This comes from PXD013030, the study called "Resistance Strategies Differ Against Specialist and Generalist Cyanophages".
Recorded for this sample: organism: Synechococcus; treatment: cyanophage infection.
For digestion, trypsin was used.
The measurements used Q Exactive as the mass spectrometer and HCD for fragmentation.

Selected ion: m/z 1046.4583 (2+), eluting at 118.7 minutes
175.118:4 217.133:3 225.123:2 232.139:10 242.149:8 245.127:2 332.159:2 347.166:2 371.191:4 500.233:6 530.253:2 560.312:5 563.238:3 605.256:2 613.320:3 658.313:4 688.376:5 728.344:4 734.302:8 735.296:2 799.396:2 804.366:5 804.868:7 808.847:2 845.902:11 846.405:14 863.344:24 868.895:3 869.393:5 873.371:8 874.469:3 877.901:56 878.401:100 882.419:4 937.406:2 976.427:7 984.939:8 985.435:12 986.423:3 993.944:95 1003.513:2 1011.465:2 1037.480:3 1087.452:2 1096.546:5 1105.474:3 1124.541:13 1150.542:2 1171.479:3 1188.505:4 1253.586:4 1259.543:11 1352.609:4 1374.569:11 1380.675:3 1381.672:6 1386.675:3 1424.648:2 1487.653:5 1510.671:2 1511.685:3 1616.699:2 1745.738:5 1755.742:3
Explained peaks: no ion series assigned
Leading candidate: no confident match
Measured neutral mass: 2090.902 Da